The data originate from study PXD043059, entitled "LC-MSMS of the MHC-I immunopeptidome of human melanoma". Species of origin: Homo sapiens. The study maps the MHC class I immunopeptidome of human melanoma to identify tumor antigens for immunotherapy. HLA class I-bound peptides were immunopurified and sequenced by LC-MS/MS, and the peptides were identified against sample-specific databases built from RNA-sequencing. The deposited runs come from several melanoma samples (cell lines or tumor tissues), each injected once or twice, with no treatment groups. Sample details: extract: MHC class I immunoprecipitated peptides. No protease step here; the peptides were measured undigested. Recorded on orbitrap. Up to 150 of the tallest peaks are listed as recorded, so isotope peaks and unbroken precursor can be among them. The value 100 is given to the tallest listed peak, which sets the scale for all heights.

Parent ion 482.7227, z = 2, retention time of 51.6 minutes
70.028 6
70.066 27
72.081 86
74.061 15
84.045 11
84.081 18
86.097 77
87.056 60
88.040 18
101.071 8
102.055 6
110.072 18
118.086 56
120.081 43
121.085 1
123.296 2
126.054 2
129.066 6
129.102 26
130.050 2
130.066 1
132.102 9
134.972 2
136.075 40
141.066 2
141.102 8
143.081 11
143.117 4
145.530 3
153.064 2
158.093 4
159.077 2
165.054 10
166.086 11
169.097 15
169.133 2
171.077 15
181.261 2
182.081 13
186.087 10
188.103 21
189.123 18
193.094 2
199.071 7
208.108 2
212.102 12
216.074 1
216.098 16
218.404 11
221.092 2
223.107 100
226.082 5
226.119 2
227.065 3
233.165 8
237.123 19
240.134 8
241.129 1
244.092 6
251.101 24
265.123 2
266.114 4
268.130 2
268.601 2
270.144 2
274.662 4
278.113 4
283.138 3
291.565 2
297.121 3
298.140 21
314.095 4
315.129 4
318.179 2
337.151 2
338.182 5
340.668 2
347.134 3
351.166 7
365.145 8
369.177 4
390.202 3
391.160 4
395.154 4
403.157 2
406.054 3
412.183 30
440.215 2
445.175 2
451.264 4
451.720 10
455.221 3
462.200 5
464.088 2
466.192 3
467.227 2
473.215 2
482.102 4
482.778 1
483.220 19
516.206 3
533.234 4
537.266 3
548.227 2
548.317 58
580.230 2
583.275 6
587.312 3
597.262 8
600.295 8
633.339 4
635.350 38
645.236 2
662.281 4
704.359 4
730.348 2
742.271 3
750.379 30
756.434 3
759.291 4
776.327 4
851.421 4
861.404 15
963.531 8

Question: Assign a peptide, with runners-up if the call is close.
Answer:
#1 SYNPAENAV 99%

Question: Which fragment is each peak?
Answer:
y1	118.086
y2	189.123
y6	600.295
b2	251.101
b3	365.145
b4	462.200
b5	533.234
b6	662.281
b7	776.327
y6-NH3	583.275
b3-H2O	347.134
b4-NH3	445.175
b5-NH3	516.206
b7-NH3	759.291
a2	223.107
a3	337.151
int NPA	283.138
int AEN-H2O	297.121
int PAE	298.140
int AEN	315.129
int NPAE	412.183
int PAENA	483.220
imm P	70.066
imm V	72.081
imm E-H2O	84.045
imm N	87.056
imm E	102.055
imm Y	136.075

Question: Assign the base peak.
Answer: The m/z 223.107 peak is a2, meaning the first 2 residues (SY), charge 1+, minus CO.

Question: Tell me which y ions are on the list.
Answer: y1, y2 and y6.

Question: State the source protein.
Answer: Coatomer subunit alpha (COPA, P53621), residues 369 to 377.

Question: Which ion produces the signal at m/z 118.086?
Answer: Peak at m/z 118.086, assigned y1: the last residue (V), charge 1+.